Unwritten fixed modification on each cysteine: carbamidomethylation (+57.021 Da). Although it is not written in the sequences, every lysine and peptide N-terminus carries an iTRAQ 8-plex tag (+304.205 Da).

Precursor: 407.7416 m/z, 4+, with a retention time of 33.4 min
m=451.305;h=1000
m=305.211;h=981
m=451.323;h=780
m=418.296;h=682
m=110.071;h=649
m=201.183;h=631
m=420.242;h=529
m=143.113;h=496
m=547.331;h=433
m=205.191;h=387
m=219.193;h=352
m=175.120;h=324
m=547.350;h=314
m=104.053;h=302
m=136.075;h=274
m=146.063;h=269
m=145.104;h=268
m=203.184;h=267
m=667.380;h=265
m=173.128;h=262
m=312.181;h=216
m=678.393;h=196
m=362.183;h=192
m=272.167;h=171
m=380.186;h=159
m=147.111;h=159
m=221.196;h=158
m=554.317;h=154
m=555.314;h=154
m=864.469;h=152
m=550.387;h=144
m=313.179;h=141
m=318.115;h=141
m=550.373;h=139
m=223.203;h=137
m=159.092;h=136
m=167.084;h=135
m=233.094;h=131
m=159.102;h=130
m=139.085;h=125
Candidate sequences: {"LEMEGITVK": 0.99}
Molecular formula: C58[13C]14H126N16[15N]2O21S
Error: -6.3 ppm
Source protein: Probable ATP-dependent RNA helicase DDX46 (DDX46, A0ABI7ZQW6)
Location: 354-362
Organism: Felis catus
Neutral mass: 1626.937 Da
Residues whose order the peaks leave open: E4-T7
Annotated peaks:
| m/z | ion |
|---|---|
| 104.05 | Imm-M |
| 305.21 | whole tag |
| 318.12 | internal-MEG |
| 418.30 | b1 |
| 451.32 | y1 |
| 547.33 | b2 |
| 550.39 | y2 |
| 678.39 | b3 |

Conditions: Sample: Felis catus. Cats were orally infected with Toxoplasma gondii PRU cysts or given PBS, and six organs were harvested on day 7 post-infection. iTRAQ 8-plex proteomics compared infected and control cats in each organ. Sample details: time: 7 days post-infection. The protease here was trypsin. Tandem mass spectra were obtained on TripleTOF 5600.